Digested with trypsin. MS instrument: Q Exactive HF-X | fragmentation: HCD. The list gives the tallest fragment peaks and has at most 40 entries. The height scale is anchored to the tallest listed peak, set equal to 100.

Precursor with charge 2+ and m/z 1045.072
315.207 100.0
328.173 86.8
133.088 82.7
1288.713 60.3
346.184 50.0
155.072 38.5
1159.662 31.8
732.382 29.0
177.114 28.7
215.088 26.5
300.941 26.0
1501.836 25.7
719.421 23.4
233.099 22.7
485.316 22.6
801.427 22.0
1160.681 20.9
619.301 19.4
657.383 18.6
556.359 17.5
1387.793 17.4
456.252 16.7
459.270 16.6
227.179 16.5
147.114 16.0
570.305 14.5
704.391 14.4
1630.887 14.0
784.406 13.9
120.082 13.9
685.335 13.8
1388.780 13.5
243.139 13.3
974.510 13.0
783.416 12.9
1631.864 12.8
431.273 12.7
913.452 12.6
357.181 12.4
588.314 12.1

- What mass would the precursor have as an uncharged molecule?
  First m/z − 1.00728, then × 2: 2088.129 Da.

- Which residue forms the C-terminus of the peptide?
  Lysine, K.

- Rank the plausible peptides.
  MTILENVELPMVYAGIPAK
Est. probability: 0.99

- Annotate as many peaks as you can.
  y1 +K (147.114), y3 +PA (315.207), y5 +GI (485.316), y6 +A (556.359), y7 +Y (719.421), y11 (1159.662), y12 +E (1288.713), y13 +V (1387.793), y14 +N (1501.836), y15 +E (1630.887), b2 +MT (233.099), b3 +I (346.184), b4 +L (459.270), b5 +E (588.314), b7 +NV (801.427), b2-H2O (215.088), b3-H2O (328.173), b5-H2O (570.305), b6-NH3 (685.335), b7-H2O (783.416), b7-NH3 (784.406), b8-NH3 (913.452), a4 (431.273), internal IL (227.179), internal LE (243.139), internal LEN (357.181), internal LENV (456.252), internal PMVYAG (619.301)

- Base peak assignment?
  What appears at m/z 315.207 is y3, namely the last 3 residues (PAK), charge 1+.

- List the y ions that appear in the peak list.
  y1, y3, y5, y6, y7, y11, y12, y13, y14 and y15.